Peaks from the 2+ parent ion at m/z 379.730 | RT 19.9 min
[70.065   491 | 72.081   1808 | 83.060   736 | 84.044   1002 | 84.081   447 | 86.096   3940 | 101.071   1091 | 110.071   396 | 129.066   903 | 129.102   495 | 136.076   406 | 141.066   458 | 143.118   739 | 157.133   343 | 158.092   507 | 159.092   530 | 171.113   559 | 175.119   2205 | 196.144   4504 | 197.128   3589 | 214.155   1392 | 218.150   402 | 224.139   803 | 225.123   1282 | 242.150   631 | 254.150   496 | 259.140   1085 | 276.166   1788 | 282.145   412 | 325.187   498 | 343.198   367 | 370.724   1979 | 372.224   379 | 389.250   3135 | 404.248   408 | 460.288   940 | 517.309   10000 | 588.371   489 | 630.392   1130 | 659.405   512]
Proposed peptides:
* QLGALTR 99%
Chemical formula: C32H59N11O10; Bond coverage: 6 of 6; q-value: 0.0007; Protein match: Rhoptry metalloprotease toxolysin TLN1 (TLN1, S8G9G0); Protein positions: 1264-1270; Protein's organism: Toxoplasma gondii; Observed mass: 757.445 Da; Order not fixed by the main ion series: none
Explained peaks:
imm Q-NH3 84.044
imm L/I 86.096
a1 101.071
int GA 129.066
int LG-CO 143.118
y1-NH3 158.092
int LG 171.113
y1 175.119
a2 214.155
b2-H2O 224.139
b2-NH3 225.123
b2 242.150
y2-NH3 259.140
y2 276.166
b3-NH3 282.145
int GALT 343.198
parent-H2O++ 370.724
y3-NH3 372.224
y3 389.250
y4 460.288
y5 517.309
y6 630.392

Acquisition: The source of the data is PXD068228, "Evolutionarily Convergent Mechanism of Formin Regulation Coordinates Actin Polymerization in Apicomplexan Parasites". The material is from Toxoplasma gondii ME49. Digested with trypsin. MS/MS acquired on Orbitrap Eclipse.